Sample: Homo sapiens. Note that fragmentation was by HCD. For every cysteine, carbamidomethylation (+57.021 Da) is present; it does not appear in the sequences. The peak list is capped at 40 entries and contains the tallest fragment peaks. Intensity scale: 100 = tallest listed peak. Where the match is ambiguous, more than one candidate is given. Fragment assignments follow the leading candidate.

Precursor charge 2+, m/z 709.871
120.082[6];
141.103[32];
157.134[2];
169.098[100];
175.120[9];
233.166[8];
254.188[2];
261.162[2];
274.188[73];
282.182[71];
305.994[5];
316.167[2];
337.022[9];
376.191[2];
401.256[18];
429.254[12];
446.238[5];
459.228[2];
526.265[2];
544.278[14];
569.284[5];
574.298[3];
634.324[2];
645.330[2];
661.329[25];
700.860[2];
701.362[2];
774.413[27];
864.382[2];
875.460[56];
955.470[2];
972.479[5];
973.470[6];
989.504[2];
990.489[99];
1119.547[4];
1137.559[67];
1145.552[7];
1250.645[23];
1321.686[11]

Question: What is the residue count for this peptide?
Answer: The peptide is 13 residues long.

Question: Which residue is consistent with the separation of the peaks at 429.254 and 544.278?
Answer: Observed 115.024, residue mass 115.027, matched to asparagine (N) with deamidation.

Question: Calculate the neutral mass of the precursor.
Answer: 1417.727 Da, found by subtracting 1.00728 from the m/z and multiplying the difference by 2.

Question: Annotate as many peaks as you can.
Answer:
y1 +R: 175.120
y2 +V: 274.188
y4 +GD: 446.238
y5 +Q: 574.298
y6 +S: 661.329
y7 +I: 774.413
y8 +T: 875.460
y9 +N[+0.9840]: 990.489
y10 +F: 1137.559
y10 2+: 569.284
y11 +L: 1250.645
y12 +A: 1321.686
b2 +PA: 169.098
b3 +L: 282.182
b4 +F: 429.254
b5 +N[+0.9840]: 544.278
b6 +T: 645.330
b11: 1145.552
y9-H2O: 972.479
y9-NH3: 973.470
y10-H2O: 1119.547
b5-H2O: 526.265
a2: 141.103
a3: 254.188
a4: 401.256
parent-H2O 2+: 700.860
parent-NH3 2+: 701.362
int LF-CO: 233.166
int LF: 261.162
int LFN[+0.9840]: 376.191
immonium F: 120.082

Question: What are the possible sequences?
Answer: PALFN[+0.9840]TISQGDVR
ID confidence: confident
Also possible: -